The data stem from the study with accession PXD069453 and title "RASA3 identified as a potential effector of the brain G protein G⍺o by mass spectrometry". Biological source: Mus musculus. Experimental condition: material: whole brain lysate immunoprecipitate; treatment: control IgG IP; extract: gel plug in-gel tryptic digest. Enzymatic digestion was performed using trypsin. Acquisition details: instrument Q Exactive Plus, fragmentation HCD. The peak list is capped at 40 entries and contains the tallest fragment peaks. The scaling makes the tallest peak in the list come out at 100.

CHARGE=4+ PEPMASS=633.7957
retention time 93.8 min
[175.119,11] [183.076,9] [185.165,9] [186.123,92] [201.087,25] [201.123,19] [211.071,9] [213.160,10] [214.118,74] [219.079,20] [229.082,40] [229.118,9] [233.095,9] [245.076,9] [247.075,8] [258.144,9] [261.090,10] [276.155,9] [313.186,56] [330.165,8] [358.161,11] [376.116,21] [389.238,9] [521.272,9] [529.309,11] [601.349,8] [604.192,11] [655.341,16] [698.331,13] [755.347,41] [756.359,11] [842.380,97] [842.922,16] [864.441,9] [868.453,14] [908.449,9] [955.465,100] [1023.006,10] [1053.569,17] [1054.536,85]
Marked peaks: 201.087: a2, 211.071: b2-H2O, 229.082: b2, 258.144: y2-H2O, 276.155: y2, 389.238: y3, 604.192: b5, 655.341: y5, 842.922: y15^2+, 868.453: y7, 908.449: y16^2+, 1053.569: y9
Peptide: (ac)-ADMEDLMSSKDDVGKNVHELEK
Probability: 0.25
Observed mass: 2531.154 Da